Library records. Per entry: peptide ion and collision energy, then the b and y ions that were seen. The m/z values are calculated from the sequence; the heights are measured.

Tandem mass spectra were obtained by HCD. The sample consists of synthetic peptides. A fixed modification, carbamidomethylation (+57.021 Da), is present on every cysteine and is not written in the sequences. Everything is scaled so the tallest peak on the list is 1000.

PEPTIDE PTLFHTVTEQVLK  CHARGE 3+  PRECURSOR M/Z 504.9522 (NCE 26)
(147.113,287) = y1+;
(199.108,245) = b2+;
(260.197,165) = y2+;
(298.663,368) = b5++;
(312.192,31) = b3+;
(349.187,615) = b6++;
(359.211,42) = y6++;
(359.265,38) = y3+;
(398.721,213) = b7++;
(449.245,46) = b8++;
(459.260,126) = b4+;
(459.269,126) = y8++;
(487.324,59) = y4+;
(513.766,66) = b9++;
(527.798,208) = y9++;
(577.796,406) = b10++;
(596.319,147) = b5+;
(601.332,201) = y10++;
(616.366,116) = y5+;
(627.330,152) = b11++;
(657.874,555) = y11++;
(708.398,1000) = y12++;
(717.414,744) = y6+;
(796.435,23) = b7+;
(816.483,284) = y7+;
(917.530,197) = y8+;
(1054.589,22) = y9+;
(1154.584,42) = b10+

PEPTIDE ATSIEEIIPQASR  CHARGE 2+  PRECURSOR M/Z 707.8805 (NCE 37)
(173.092,63) = b2+;
(175.119,89) = y1+;
(260.124,33) = b3+;
(262.151,35) = y2+;
(333.188,38) = y3+;
(373.208,24) = b4+;
(461.247,24) = y4+;
(502.251,21) = b5+;
(558.299,1000) = y5+;
(631.293,32) = b6+;
(671.383,400) = y6+;
(744.377,9) = b7+;
(784.468,318) = y7+;
(913.510,363) = y8+;
(1042.553,543) = y9+;
(1155.637,60) = y10+;
(1242.669,79) = y11+

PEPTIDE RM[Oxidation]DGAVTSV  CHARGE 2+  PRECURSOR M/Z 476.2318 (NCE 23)
(118.086,179) = y1+;
(205.118,826) = y2+;
(274.118,6) = b5++;
(304.144,5) = b2+;
(306.166,289) = y3+;
(323.652,84) = b6++;
(374.176,227) = b7++;
(405.234,17) = y4+;
(417.692,34) = b8++;
(419.171,27) = b3+;
(547.229,235) = b5+;
(646.298,1000) = b6+;
(747.345,887) = b7+;
(834.377,304) = b8+

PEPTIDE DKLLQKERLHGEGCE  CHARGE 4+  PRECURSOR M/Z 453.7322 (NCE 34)
(148.060,1000) = y1+;
(244.129,304) = b2+;
(308.091,28) = y2+;
(357.213,183) = b3+;
(421.251,47) = b10+++;
(440.258,128) = b11+++;
(470.297,79) = b4+;
(483.272,345) = b12+++;
(502.279,917) = b13+++;
(506.301,35) = b8++;
(555.623,50) = b14+++;
(631.372,447) = b10++;
(659.883,93) = b11++;
(724.404,71) = b12++;
(752.915,270) = b13++

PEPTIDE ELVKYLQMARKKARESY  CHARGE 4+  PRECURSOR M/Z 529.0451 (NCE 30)
(182.081,205) = y1+;
(243.134,124) = b2+;
(269.113,57) = y2+;
(370.212,16) = y9+++;
(377.198,29) = y6++;
(413.892,68) = y10+++;
(456.579,46) = y11+++;
(494.273,58) = y12+++;
(496.962,17) = b12+++;
(519.296,38) = y8++;
(538.794,27) = b9++;
(548.628,165) = y13+++;
(554.815,294) = y9++;
(591.326,523) = y14+++;
(616.845,24) = b10++;
(620.335,1000) = y10++;
(624.349,683) = y15+++;
(633.361,45) = b5+;
(644.700,126) = b16+++;
(662.044,120) = y16+++;
(684.364,640) = y11++;
(740.906,121) = y12++;
(753.389,36) = y6+;
(822.438,339) = y13++

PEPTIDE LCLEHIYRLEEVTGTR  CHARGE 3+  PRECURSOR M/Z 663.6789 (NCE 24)
(175.119,3) = y1+;
(274.122,12) = b2+;
(387.206,4) = b3+;
(434.236,3) = y4+;
(516.249,3) = b4+;
(530.791,3) = y9++;
(543.282,3) = b8++;
(612.323,9) = y10++;
(653.308,5) = b5+;
(662.347,3) = y6+;
(664.345,1000) = b10++;
(668.865,12) = y11++;
(728.866,2) = b11++;
(737.394,16) = y12++;
(766.392,4) = b6+;
(778.401,3) = b12++;
(801.915,14) = y13++;
(858.457,34) = y14++;
(938.473,9) = y15++

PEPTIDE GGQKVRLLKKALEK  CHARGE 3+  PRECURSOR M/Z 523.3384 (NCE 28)
(115.050,75) = b2+;
(147.113,453) = y1+;
(243.109,92) = b3+;
(276.155,107) = y2+;
(294.689,14) = y5++;
(313.690,111) = b6++;
(358.737,45) = y6++;
(370.232,80) = b7++;
(371.204,25) = b4+;
(389.239,37) = y3+;
(426.774,163) = b8++;
(460.277,106) = y4+;
(470.272,41) = b5+;
(490.822,243) = b9++;
(549.872,142) = y9++;
(554.869,169) = b10++;
(588.372,181) = y5+;
(590.388,211) = b11++;
(599.406,463) = y10++;
(626.373,20) = b6+;
(646.930,323) = b12++;
(663.453,512) = y11++;
(711.451,1000) = b13++;
(716.466,154) = y6+;
(727.482,116) = y12++;
(739.457,26) = b7+;
(829.551,16) = y7+;
(852.541,76) = b8+;
(942.635,22) = y8+;
(980.636,44) = b9+